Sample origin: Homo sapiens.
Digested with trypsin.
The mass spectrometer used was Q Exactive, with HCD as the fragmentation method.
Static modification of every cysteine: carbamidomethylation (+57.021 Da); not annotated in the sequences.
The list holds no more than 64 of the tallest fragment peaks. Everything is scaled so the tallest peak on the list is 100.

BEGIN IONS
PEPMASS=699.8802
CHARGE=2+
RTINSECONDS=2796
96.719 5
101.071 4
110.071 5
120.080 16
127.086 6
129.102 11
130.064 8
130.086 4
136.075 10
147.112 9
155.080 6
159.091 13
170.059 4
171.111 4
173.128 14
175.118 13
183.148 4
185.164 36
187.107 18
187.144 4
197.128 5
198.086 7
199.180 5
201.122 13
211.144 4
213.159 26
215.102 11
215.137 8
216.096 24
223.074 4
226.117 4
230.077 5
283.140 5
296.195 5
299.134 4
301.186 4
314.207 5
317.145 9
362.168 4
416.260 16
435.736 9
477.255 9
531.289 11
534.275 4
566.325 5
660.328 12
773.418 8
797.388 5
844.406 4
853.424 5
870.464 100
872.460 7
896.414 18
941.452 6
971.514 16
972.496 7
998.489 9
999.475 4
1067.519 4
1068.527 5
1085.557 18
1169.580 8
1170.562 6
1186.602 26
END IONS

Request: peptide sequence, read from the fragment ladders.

The precursor appears at m/z 699.8802 with charge 2+; its neutral mass is 1397.746 Da.

y ladder, starting at 19.018 for water plus a proton, read from the C-terminus:
y1 175.118: +156.100 = R
y3 416.260: +241.142 = a gap that could be L/I + Q
y4 531.289: +115.029 = D
y5 660.328: +129.039 = E
y6 773.418: +113.090 = L/I
y7 870.464: +97.046 = P
y8 971.514: +101.050 = T
y9 1085.557: +114.043 = N
y10 1186.602: +101.045 = T
From the end of the y ladder to the whole peptide (MH+): 212.15 = a gap that could be L/I + V

b ladder, read from the N-terminal end, beginning with a proton (1.007):
b2 213.159: +212.152 = a gap that could be L/I + V
b3 314.207: +101.048 = T

So far the sequence reads (212.152 Da)TNTPLED(241.142 Da)R, with masses in place of the unread parts. L is written for L/I.

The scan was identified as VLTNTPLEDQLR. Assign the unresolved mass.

212.152 Da is VL, whose residues add up to 212.152.
241.142 Da is QL, whose residues add up to 241.143.
The whole peptide comes to 1397.751 Da, against 1397.746 measured.

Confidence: 0.99
Matched peaks: 101.071 = imm(Q); 175.118 = y1; 183.148 = int(PL-28); 185.164 = a2; 187.144 = int(LT-28); 197.128 = int(LT-18); 198.086 = int(TN-18); 211.144 = int(PL); 213.159 = b2; 215.137 = int(LT); 216.096 = int(TN); 296.195 = b3-18; 299.134 = int(TNT-18); 314.207 = b3; 317.145 = int(TNT); 416.260 = y3; 435.736 = y7^2+; 477.255 = y8-18^2+; 531.289 = y4; 534.275 = y9-18^2+; 660.328 = y5; 773.418 = y6; 870.464 = y7; 971.514 = y8; 1068.527 = y9-17; 1085.557 = y9; 1169.580 = y10-17; 1186.602 = y10